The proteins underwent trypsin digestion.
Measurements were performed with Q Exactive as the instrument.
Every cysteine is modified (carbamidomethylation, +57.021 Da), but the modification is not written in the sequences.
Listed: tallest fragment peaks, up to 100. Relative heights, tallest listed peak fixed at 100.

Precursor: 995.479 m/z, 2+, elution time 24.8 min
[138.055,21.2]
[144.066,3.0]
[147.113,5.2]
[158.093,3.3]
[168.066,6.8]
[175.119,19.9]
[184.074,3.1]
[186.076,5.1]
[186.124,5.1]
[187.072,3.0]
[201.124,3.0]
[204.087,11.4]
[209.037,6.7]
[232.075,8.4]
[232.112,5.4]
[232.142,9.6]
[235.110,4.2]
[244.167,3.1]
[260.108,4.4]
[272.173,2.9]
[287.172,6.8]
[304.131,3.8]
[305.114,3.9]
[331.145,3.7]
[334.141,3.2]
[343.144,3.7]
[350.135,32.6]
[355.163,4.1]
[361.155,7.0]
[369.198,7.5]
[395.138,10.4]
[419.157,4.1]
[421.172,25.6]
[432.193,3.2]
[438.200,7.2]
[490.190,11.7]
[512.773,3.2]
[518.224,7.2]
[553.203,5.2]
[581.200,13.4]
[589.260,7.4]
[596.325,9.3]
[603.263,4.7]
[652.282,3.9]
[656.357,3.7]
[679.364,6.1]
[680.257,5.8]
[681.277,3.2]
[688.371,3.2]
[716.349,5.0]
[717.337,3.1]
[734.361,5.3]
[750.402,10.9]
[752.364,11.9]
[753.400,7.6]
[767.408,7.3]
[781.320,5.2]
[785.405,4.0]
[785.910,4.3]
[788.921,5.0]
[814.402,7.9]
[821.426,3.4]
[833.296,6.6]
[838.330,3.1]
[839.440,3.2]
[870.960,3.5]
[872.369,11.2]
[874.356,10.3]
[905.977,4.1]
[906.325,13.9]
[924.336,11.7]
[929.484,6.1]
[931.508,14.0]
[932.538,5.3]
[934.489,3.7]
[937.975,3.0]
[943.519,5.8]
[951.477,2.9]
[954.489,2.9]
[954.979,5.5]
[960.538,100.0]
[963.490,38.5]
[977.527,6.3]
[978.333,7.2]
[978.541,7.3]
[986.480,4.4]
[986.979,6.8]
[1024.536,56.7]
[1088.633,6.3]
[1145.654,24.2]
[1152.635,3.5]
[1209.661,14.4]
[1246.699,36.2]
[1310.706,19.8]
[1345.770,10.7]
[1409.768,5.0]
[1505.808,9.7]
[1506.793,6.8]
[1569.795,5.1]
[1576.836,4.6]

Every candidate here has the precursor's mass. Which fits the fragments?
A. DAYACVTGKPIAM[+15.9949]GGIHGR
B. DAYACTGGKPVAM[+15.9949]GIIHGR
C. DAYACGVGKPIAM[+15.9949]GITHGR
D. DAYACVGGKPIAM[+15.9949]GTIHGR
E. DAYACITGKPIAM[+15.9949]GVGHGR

Option A. The b and y ions that match come to 20 for A, 11 for B, 11 for C, 12 for D and 11 for E.

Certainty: 0.90
Matched peaks: 175.12 = y1, 232.14 = y2, 369.20 = y3, 596.33 = y6, 814.40 = y8, 1024.54 = y10, 512.77 = y10 2+, 1152.64 = y11, 1209.66 = y12, 1310.71 = y13, 1409.77 = y14, 1569.80 = y15, 785.41 = y15 2+, 937.98 = y18 2+, 187.07 = b2, 350.14 = b3, 421.17 = b4, 581.20 = b5, 781.32 = b7, 838.33 = b8, 158.09 = y1-NH3, 679.36 = y7-CH4SO, 750.40 = y8-CH4SO, 960.54 = y10-CH4SO, 1088.63 = y11-CH4SO, 1145.65 = y12-CH4SO, 1246.70 = y13-CH4SO, 1345.77 = y14-CH4SO, 1505.81 = y15-CH4SO, 753.40 = y15-CH4SO 2+, 1576.84 = y16-CH4SO, 905.98 = y18-CH4SO 2+, 717.34 = b14-H2O 2+, 963.49 = precursor-CH4SO 2+, 986.48 = precursor-H2O 2+, 986.98 = precursor-NH3 2+, 287.17 = int(TGK), 331.15 = int(ACV), 343.14 = int(CVT-H2O), 361.16 = int(CVT), 395.14 = int(YAC), 432.19 = int(ACVT), 785.91 = y15 2+ isotope